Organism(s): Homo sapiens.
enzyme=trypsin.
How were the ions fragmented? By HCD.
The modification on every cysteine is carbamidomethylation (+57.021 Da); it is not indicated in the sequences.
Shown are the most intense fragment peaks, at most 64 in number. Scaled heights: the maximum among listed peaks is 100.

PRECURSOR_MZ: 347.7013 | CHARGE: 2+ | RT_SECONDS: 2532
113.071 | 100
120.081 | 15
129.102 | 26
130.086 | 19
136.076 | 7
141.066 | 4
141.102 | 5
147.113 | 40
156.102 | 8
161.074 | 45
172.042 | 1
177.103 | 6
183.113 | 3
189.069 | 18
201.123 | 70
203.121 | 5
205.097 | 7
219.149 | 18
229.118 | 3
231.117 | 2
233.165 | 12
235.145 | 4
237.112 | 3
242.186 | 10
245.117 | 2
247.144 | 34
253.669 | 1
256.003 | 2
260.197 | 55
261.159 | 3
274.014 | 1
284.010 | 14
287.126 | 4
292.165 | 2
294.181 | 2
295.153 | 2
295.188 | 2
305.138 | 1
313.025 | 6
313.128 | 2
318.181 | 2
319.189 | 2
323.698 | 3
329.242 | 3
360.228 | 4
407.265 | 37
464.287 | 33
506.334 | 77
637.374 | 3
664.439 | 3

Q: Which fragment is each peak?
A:
147.113 y1 +K
260.197 y2 +L
407.265 y3 +F
506.334 y4 +V
253.669 y4 2+
637.374 y5 +M
319.189 y5 2+
189.069 b2 +GM
129.102 y1-H2O
130.086 y1-NH3
242.186 y2-H2O
161.074 a2
203.121 internal-MV-CO
219.149 internal-VF-CO
231.117 internal-MV
233.165 internal-FL-CO
247.144 internal-VF
261.159 internal-FL
360.228 internal-VFL
120.081 Imm-F

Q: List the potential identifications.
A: {"GMVFLK": "high"}

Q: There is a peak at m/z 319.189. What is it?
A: At m/z 319.189: y5 2+, corresponding to the last 5 residues (MVFLK), charge 2+.

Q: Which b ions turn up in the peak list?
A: b2.

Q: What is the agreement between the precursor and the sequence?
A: The calculated m/z comes out at 347.7015, for an error of -0.5 ppm.